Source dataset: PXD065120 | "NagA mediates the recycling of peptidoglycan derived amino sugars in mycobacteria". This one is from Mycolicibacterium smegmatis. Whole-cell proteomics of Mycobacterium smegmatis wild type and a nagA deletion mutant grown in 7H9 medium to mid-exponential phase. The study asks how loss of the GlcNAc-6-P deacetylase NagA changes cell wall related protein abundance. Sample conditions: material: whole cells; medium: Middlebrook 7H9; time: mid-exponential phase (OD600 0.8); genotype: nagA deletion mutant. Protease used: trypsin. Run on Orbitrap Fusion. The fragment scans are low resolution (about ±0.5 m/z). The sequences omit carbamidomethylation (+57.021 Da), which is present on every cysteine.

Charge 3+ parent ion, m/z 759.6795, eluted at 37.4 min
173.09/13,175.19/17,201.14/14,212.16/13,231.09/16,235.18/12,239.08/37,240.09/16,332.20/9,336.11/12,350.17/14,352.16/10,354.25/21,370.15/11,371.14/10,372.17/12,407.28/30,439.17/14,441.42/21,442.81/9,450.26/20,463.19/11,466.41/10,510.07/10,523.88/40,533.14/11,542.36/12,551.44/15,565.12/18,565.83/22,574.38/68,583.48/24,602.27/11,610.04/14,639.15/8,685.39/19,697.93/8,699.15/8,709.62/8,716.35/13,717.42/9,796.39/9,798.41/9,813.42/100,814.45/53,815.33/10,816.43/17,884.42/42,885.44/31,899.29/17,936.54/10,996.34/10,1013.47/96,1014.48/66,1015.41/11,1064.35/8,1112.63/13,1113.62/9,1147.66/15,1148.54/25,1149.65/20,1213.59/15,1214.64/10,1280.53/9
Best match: ESHPHDITM(ox)TVEAPNYYTR 0.99
Theoretical neutral mass: 2276.0168 Da; Explained intensity: 58%; Cleavages seen: 12 of 18; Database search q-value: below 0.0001; Protein's organism: Mycolicibacterium smegmatis; Neutral mass: 2276.017 Da; Order taken from the database: E1-H3, P4-D6, T8-M9, Y17-T18
Matched peaks:
y1+: 175.19
y3+: 439.17
y4+: 602.27
y5+: 716.35
y6+: 813.42
y6++: 407.28
y7+: 884.42
y7++: 442.81
y8+: 1013.47
y9+: 1112.63
y10+: 1213.59
b3+: 354.25
b6++: 352.16
b7+: 816.43
b9+: 1064.35
b10++: 583.48
y6-NH3+: 796.39
b3-H2O+: 336.11
b6-H2O+: 685.39
b7-H2O+: 798.41
b9-H2O++: 523.88
b10-H2O++: 574.38
y6+ isotope: 814.45
y8+ isotope: 1014.48
y9+ isotope: 1113.62
y10+ isotope: 1214.64